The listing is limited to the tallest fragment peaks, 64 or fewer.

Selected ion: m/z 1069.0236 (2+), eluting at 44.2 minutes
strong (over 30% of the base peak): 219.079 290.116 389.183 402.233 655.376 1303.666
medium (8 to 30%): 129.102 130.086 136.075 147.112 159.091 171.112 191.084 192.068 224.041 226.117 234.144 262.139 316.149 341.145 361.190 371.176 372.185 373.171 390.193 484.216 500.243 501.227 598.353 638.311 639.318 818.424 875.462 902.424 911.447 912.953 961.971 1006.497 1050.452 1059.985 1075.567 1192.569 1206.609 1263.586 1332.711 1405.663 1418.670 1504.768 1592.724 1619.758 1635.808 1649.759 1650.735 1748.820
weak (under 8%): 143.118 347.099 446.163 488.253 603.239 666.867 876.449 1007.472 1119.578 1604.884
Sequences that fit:
* VDTWMGDTRPVFTLQQDK (very high)
Modified residues: none; Mass error: +0.8 ppm; Intensity explained: 24%; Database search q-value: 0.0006; Neutral mass: 2136.033 Da
Assignments: 129.102 [y1-H2O], 130.086 [y1-NH3], 147.112 [y1], 159.091 [imm W], 262.139 [y2], 316.149 [b3], 372.185 [y3-H2O], 373.171 [y3-NH3], 390.193 [y3], 484.216 [b4-H2O], 500.243 [y4-H2O], 501.227 [y4-NH3], 666.867 [y11++], 911.447 [y15++], 961.971 [y16++], 1075.567 [y9], 1332.711 [y11], 1405.663 [b12], 1504.768 [y13], 1619.758 [b14], 1635.808 [y14]

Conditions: Peptides were produced with trypsin as the protease. Spectra from Q Exactive HF.